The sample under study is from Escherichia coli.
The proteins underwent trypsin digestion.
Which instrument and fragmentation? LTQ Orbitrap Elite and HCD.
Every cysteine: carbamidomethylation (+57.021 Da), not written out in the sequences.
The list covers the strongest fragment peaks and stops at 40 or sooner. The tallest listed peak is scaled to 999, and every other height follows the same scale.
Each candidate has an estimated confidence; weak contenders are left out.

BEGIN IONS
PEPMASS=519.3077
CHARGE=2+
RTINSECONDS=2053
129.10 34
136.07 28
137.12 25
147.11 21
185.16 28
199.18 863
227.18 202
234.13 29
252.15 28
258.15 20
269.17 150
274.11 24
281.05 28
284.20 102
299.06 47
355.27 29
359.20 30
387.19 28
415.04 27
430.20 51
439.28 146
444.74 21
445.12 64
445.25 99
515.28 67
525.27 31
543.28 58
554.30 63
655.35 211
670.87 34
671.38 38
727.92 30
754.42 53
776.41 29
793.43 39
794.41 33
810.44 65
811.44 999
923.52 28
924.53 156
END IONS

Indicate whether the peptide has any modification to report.
Yes, the following: a heavy SILAC label on K10.

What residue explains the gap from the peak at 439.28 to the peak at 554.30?
The gap equals 115.02 and corresponds to aspartate (D), which has a residue mass of 115.03.

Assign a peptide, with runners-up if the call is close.
IIGVTDGINK(+8)
Confidence in the match: high

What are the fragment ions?
y1-H2O 137.12, a2 199.18, b2 227.18, y2-NH3 252.15, int GVT 258.15, y2 269.17, int TDG 274.11, b3 284.20, int TDGI 387.19, y4 439.28, y5 554.30, y6 655.35, y7 754.42, y8-H2O 793.43, y8-NH3 794.41, y8 811.44, y9 924.53

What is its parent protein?
HTH-type transcriptional regulator AppY (appY, P05052), residues 237 to 246.

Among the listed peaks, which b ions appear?
b2 and b3.